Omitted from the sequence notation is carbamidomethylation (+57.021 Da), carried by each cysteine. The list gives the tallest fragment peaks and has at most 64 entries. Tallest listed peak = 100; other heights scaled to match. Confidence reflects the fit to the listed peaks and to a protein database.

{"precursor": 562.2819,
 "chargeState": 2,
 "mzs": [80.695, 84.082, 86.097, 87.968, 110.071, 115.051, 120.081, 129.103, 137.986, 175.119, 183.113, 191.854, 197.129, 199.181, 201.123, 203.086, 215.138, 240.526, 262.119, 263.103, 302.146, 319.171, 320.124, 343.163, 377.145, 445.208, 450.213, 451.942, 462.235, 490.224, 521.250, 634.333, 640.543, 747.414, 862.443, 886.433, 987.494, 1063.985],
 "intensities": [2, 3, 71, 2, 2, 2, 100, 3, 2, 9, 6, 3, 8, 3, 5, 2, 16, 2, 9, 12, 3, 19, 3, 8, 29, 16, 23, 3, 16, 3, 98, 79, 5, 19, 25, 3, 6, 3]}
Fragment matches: F immonium at 120.081, y5 at 521.250, y6 at 634.333, L/I immonium at 86.097, b4 at 377.145, y8 at 862.443, y4 at 450.213, y3 at 319.171, y7 at 747.414, a5 at 462.235, internal-FD at 263.103, y1 at 175.119, b3 at 262.119, b5 at 490.224, internal-GFD at 320.124, y3-17 at 302.146, internal-AM at 203.086, b2 at 115.051
Likeliest peptide: GGFDLIAMGSR (0.99)
Modified residues: none
Calculated monoisotopic mass: 1122.5492 Da
Precursor error: +0.1 ppm
Explained intensity: 84%
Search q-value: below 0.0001
Protein match: Putative UspA domain protein (NVIE_006640, A0A060HDV8)
Protein positions: 103-113
Precursor neutral mass: 1122.549 Da
Order taken from the database: G9-S10

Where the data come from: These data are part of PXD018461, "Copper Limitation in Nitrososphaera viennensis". organism=Nitrososphaera viennensis EN76. Recorded for this sample: strain: EN76; material: cells; treatment: copper limitation (TETA chelator); time: 13 days; extract: TRIzol protein extract. The sample was digested using trypsin. Instrument for these spectra: Q Exactive Plus. Fragments with a clear isotope pattern were recalculated as singly charged ions.